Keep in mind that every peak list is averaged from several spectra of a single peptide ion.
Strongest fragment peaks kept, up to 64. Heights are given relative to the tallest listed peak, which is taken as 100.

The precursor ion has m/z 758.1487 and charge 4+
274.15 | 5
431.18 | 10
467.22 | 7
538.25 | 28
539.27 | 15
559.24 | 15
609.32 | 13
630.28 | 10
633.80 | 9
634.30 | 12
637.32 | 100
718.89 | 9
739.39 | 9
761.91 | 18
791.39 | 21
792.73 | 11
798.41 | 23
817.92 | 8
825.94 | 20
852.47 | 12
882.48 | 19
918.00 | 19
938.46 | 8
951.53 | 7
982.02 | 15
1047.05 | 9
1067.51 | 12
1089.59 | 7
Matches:
  HISEAVPGFEQAIQSYAIHVLSLTYQK (very strong)
Molecular formula: C139H213N35O41
Calculated mass: 3028.5658 Da
Intensity explained: 89%
Backbone bonds with an ion: 13 of 26
Order not fixed by the main ion series: H1-E4, P7-G8, S15-H19, S22-K27
Annotated peaks:
* 637.32 = b(6)
* 538.25 = b(5)
* 798.41 = y(21)+++
* 791.39 = b(8)
* 825.94 = y(14)++
* 882.48 = y(15)++
* 918.00 = y(16)++
* 761.91 = y(13)++
* 559.24 = internal PGFEQ
* 539.27 = b(5) 13C
* 982.02 = y(17)++
* 609.32 = a(6)
* 634.30 = b(12)++ 13C
* 1067.51 = b(10)
* 852.47 = y(7)
* 431.18 = internal PGFE
* 630.28 = internal PGFEQA
* 739.39 = y(6)
* 633.80 = b(12)++
* 938.46 = b(9)
* 467.22 = b(4)
* 951.53 = y(8)

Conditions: Origin (species): Zea mays. The experiment used CID for fragmentation.